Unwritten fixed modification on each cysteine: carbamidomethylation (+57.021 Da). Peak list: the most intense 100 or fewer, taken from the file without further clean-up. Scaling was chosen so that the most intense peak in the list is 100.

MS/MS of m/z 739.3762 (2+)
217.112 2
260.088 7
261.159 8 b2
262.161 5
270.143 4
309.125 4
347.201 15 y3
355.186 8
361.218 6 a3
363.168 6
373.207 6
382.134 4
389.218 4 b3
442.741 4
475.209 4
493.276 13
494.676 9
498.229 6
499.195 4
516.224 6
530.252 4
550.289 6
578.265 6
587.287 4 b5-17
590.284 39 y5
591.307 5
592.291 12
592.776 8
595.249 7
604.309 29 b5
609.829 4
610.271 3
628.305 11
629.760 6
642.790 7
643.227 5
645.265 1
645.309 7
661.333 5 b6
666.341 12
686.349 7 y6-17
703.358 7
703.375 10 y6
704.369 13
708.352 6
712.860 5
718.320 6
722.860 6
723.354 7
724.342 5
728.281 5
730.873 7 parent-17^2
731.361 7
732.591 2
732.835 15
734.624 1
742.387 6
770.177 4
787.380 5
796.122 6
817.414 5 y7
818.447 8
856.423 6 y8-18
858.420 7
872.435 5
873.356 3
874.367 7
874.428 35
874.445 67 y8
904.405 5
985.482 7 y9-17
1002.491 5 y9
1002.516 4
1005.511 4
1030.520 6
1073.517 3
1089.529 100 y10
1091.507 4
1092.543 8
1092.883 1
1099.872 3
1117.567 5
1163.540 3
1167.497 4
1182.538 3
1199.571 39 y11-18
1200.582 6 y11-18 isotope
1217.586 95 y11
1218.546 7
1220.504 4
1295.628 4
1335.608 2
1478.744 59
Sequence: FIQSQGNIENATR
ID confidence: very strong, 99%
Mods: none
Chemical formula: C62H100N20O22
Theoretical neutral mass: 1476.7321 Da
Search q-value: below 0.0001
Protein: Outer membrane protein-like protein (Fjoh_3070, A5FFD1)
Residues: 110-122
Organism: Flavobacterium johnsoniae
Observed mass: 1476.738 Da
Stretches of unproven order: F1-I2, E9-N10, A11-R13

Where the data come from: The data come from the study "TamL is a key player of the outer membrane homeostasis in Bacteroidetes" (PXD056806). Material from Flavobacterium johnsoniae was analysed. Sample conditions: medium: CYE medium. Peptides were produced with trypsin as the protease. Instrument: timsTOF Pro.